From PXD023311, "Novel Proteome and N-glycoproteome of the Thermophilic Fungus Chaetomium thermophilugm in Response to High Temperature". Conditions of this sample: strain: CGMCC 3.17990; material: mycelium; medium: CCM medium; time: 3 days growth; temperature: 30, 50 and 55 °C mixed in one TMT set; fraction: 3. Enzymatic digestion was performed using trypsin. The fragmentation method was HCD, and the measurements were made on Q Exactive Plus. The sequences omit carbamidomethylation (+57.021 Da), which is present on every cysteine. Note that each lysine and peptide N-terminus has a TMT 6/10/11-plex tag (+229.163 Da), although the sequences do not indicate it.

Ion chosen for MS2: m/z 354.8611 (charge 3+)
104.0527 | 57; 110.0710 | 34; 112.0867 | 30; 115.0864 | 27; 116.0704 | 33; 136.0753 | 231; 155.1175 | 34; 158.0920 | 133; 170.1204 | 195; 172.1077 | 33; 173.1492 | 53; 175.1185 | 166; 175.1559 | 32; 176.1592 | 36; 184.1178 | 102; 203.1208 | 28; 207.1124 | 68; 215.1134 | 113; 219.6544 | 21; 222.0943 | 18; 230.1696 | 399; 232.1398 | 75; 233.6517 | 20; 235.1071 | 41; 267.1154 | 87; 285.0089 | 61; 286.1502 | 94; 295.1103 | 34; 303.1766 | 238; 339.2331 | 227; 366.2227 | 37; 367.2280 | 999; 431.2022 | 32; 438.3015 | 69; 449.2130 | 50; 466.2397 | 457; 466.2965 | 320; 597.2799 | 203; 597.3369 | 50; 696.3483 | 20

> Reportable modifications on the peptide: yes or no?
Negative.

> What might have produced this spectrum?
HVMYAGR (99%)

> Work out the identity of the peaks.
367.2280 is b(1), 466.2397 is y(4), 230.1696 is cleaved tag, 466.2965 is b(2), 303.1766 is y(3), 136.0753 is imm. Y, 339.2331 is a(1), 597.2799 is y(5), 175.1185 is y(1), 158.0920 is y(1)-NH3, 215.1134 is y(2)-NH3, 184.1178 is b(1)++, 286.1502 is y(3)-NH3, 267.1154 is MY-CO internal, 232.1398 is y(2), 438.3015 is a(2), 207.1124 is YA-CO internal, 104.0527 is imm. M, 449.2130 is y(4)-NH3, 597.3369 is b(3), 235.1071 is YA internal, 295.1103 is MY internal, 110.0710 is imm. H, 112.0867 is imm. R-NH3, 233.6517 is b(2)++, 696.3483 is y(6)

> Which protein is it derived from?
2-oxoglutarate dehydrogenase, mitochondrial (CTHT_0001270, G0RZ09, Chaetomium thermophilum), residues 1000 to 1006.

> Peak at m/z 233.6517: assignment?
mz=233.6517; ion=b(2)++; description=the first 2 residues (HV), charge 2+